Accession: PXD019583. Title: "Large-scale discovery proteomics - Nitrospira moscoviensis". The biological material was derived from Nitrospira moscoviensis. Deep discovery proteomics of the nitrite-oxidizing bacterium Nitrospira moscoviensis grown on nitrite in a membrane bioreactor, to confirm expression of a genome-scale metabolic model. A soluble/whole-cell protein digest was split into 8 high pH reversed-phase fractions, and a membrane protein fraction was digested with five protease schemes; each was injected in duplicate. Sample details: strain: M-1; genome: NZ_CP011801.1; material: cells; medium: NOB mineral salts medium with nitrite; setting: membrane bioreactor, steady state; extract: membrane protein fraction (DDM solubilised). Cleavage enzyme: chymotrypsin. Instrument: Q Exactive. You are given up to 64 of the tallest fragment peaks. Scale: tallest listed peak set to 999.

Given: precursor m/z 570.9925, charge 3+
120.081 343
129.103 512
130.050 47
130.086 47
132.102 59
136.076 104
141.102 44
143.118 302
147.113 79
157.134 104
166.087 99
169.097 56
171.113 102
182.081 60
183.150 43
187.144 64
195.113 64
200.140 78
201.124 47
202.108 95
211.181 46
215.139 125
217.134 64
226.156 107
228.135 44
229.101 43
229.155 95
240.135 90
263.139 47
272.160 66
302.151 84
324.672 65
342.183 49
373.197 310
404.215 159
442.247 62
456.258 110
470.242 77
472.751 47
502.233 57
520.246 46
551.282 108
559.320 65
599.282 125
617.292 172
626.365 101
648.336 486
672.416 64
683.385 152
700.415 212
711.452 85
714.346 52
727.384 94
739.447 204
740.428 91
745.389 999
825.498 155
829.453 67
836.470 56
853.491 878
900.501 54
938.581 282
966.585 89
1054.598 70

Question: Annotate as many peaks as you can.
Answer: 147.113 y1; 404.215 y4; 551.282 y5; 648.336 y6; 324.672 y6^2+; 745.389 y7; 373.197 y7^2+; 171.113 b2; 456.258 b4; 626.365 b6; 739.447 b7; 853.491 b8; 129.103 y1-H2O; 130.086 y1-NH3; 727.384 y7-H2O; 836.470 b8-NH3; 143.118 a2; 272.160 a3; 711.452 a7; 825.498 a8; 195.113 int PP; 200.140 int IN-CO; 228.135 int IN; 302.151 int PFG; 342.183 int PPF; 470.242 int PPFGA; 502.233 int PFGAE; 599.282 int PPFGAE; 120.081 immonium F

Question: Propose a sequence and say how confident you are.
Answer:
- GLERIGINIPPFGAEK | 99%

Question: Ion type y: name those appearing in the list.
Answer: y1, y4, y5, y6 and y7.